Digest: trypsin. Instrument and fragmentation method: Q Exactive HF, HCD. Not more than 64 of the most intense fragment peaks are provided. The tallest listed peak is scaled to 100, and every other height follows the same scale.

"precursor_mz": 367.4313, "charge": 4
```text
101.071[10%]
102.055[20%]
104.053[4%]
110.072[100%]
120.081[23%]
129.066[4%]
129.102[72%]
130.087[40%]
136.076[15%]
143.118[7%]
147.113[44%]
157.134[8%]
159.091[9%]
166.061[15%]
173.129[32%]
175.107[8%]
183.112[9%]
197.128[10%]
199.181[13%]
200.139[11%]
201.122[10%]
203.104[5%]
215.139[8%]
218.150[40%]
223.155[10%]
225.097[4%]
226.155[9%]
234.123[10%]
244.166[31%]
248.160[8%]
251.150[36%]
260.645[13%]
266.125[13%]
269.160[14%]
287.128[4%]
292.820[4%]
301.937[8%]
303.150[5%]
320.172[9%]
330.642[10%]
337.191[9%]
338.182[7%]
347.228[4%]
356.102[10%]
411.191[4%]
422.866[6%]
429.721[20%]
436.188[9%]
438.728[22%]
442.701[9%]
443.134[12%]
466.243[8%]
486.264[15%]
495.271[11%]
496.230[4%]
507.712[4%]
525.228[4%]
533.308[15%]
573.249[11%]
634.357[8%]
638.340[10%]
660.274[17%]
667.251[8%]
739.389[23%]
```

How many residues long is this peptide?
Length: 13 residues.

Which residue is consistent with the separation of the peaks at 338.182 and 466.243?
Delta = 128.061; match: glutamine (Q) (residue mass 128.059).

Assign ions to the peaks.
101.071	imm Q
102.055	imm E
110.072	imm H
129.102	y1-H2O
130.087	y1-NH3
147.113	y1
173.129	a2
183.112	b2-H2O
200.139	y2-H2O
201.122	b2
218.150	y2
223.155	internal LH-CO
225.097	internal SH
251.150	internal LH
266.125	internal HQ
287.128	y5^2+
320.172	b3-H2O
330.642	y6^2+
338.182	b3
356.102	internal HCD
422.866	y11^3+
436.188	y4
438.728	b8-H2O^2+
442.701	y8-H2O^2+
443.134	internal SHCD
466.243	b4
573.249	y5
660.274	y6

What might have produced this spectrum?
1. SLHQVEISHCDAK | 99%

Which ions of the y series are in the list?
y1, y2, y4, y5, y6 and y11.